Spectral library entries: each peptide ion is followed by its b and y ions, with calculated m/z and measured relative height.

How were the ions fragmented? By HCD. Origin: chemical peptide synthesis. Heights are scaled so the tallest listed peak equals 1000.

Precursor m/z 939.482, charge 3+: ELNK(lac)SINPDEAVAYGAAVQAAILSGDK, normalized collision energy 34
- 147.11 341 = y1
- 243.13 181 = b2
- 262.14 83 = y2
- 319.16 293 = y3
- 357.18 102 = b3
- 406.19 858 = y4
- 519.28 691 = y5
- 557.29 339 = b4
- 606.79 259 = b10²⁺
- 632.36 407 = y6
- 642.31 345 = b11²⁺
- 644.32 132 = b5
- 691.84 193 = b12²⁺
- 703.40 545 = y7
- 727.36 150 = b13²⁺
- 757.41 320 = b6
- 774.44 670 = y8
- 837.40 66 = b15²⁺
- 871.45 635 = b7
- 902.49 765 = y9
- 1001.56 698 = y10
- 1072.60 704 = y11
- 1143.64 282 = y12
- 1200.66 1000 = y13
- 1212.57 172 = b10
- 1283.61 439 = b11
- 1363.72 478 = y14
- 1382.68 76 = b12
- 1434.76 406 = y15
- 1453.72 73 = b13

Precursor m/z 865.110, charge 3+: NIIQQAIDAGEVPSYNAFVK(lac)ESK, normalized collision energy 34
- 147.11 163 = y1
- 228.13 316 = b2
- 234.14 118 = y2
- 341.22 677 = b3
- 363.19 64 = y3
- 469.28 81 = b4
- 563.30 347 = y4
- 597.34 129 = b5
- 662.37 189 = y5
- 668.37 314 = b6
- 671.34 352 = y11²⁺
- 720.87 29 = y12²⁺
- 781.46 186 = b7
- 809.44 276 = y6
- 880.48 170 = y7
- 896.48 116 = b8
- 963.48 53 = y17²⁺
- 967.52 83 = b9
- 994.52 221 = y8
- 1024.54 89 = b10
- 1063.03 26 = y19²⁺
- 1153.58 113 = b11
- 1157.58 225 = y9
- 1244.62 234 = y10
- 1341.67 1000 = y11
- 1440.74 40 = y12

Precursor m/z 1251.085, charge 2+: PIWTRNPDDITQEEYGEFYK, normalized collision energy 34
- 147.11 412 = y1
- 211.14 163 = b2
- 310.18 579 = y2
- 397.22 95 = b3
- 457.24 479 = y3
- 586.29 134 = y4
- 643.31 423 = y5
- 654.37 175 = b5
- 768.42 261 = b6
- 783.88 99 = b13²⁺
- 806.37 222 = y6
- 848.40 92 = b14²⁺
- 935.41 97 = y7
- 980.49 416 = b8
- 1064.46 90 = y8
- 1095.52 1000 = b9
- 1146.02 78 = y18²⁺
- 1208.61 311 = b10
- 1293.56 78 = y10
- 1309.65 173 = b11
- 1406.65 129 = y11
- 1437.71 112 = b12
- 1521.67 66 = y12
- 1566.75 120 = b13
- 1695.80 141 = b14
- 1858.86 63 = b15

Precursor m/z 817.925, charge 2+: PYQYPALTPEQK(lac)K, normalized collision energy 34
- 147.11 46 = y1
- 261.12 434 = b2
- 347.23 134 = y2
- 389.18 1000 = b3
- 458.26 65 = y7²⁺
- 475.29 84 = y3
- 542.31 36 = y9²⁺
- 552.25 139 = b4
- 604.33 18 = y4
- 623.84 14 = y10²⁺
- 649.30 15 = b5
- 701.38 792 = y5
- 720.34 11 = b6
- 802.43 241 = y6
- 833.42 13 = b7
- 915.51 109 = y7
- 934.47 17 = b8
- 986.55 104 = y8
- 1083.60 969 = y9
- 1246.67 214 = y10
- 1374.73 33 = y11
- 1537.79 21 = y12

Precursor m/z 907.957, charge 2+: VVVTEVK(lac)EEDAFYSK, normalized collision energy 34
- 147.11 1000 = y1
- 199.14 886 = b2
- 234.14 339 = y2
- 397.21 344 = y3
- 544.28 204 = y4
- 615.31 272 = y5
- 859.38 369 = y7
- 988.43 335 = y8
- 1188.54 597 = y9

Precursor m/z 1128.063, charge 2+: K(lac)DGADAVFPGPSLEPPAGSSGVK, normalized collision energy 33
- 147.11 19 = y1
- 246.18 7 = y2
- 303.20 10 = y3
- 316.15 85 = b2
- 373.17 66 = b3
- 390.23 22 = y4
- 444.21 42 = b4
- 477.27 17 = y5
- 534.29 46 = y6
- 559.24 67 = b5
- 605.33 21 = y7
- 630.27 54 = b6
- 690.36 19 = y15²⁺
- 702.38 79 = y8
- 729.34 49 = b7
- 763.90 20 = y16²⁺
- 799.43 1000 = y9
- 876.41 23 = b8
- 928.47 58 = y10
- 1041.56 15 = y11
- 1128.59 48 = y12
- 1225.64 76 = y13
- 1282.66 70 = y14
- 1379.72 391 = y15
- 1456.70 8 = b14
- 1526.78 94 = y16

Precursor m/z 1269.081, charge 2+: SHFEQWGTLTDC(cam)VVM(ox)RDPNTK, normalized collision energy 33
- 147.11 73 = y1
- 225.10 1000 = b2
- 248.16 85 = y2
- 372.17 634 = b3
- 459.26 539 = y4
- 501.21 351 = b4
- 629.27 298 = b5
- 815.35 158 = b6
- 872.37 88 = b7

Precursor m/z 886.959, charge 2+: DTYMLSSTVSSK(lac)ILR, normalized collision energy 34
- 175.12 204 = y1
- 217.08 88 = b2
- 288.20 85 = y2
- 380.15 517 = b3
- 401.29 46 = y3
- 511.19 103 = b4
- 601.40 43 = y4
- 624.27 32 = b5
- 688.44 99 = y5
- 711.30 29 = b6
- 775.47 328 = y6
- 874.54 188 = y7
- 975.58 221 = y8
- 1062.62 358 = y9
- 1149.65 1000 = y10
- 1262.73 445 = y11
- 1393.77 117 = y12

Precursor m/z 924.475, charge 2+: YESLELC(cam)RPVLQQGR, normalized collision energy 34
- 175.12 537 = y1
- 232.14 310 = y2
- 293.11 409 = b2
- 360.20 95 = y3
- 380.15 371 = b3
- 488.26 182 = y4
- 601.34 141 = y5
- 613.84 402 = y10²⁺
- 622.27 83 = b5
- 734.91 93 = y12²⁺
- 778.42 1000 = y13²⁺
- 797.46 895 = y7
- 842.94 62 = y14²⁺
- 1051.49 231 = b8
- 1247.61 112 = b10
- 1360.69 198 = b11
- 1488.75 86 = b12
- 1673.83 136 = b14